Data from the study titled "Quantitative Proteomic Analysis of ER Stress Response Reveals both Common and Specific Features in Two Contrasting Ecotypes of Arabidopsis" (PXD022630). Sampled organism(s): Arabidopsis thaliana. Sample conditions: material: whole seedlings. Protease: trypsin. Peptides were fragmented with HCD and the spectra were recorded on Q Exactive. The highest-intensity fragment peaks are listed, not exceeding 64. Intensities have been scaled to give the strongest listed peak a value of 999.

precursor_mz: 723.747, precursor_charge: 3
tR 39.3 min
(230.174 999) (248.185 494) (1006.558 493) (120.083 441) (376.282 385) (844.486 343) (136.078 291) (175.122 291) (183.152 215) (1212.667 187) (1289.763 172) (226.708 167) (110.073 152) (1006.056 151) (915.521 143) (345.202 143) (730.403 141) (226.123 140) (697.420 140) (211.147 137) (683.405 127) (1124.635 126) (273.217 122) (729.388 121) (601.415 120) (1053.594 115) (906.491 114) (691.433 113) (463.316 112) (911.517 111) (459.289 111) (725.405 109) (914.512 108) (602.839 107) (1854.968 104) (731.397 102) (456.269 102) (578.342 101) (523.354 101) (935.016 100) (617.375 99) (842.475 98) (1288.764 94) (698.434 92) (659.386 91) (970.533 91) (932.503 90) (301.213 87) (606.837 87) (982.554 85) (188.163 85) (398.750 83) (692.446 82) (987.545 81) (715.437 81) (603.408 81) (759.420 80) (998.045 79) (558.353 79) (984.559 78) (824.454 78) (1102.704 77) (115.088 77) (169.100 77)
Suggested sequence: (tmt)-AGTVTANIPQAIEEFK(tmt) plus a sodium ion in place of a proton (+21.982 Da), site not determined
Reliability: very likely
Measured neutral mass: 2168.219 Da
Assigned peaks:
120.083 immonium F
230.174 whole tag
273.217 a1
301.213 b1
376.282 y1
459.289 b3
523.354 y2
558.353 b4
606.837 y8²⁺
844.486 b7
906.491 y14²⁺
935.016 y15²⁺
970.533 y6-NH3
987.545 y6
1212.667 y8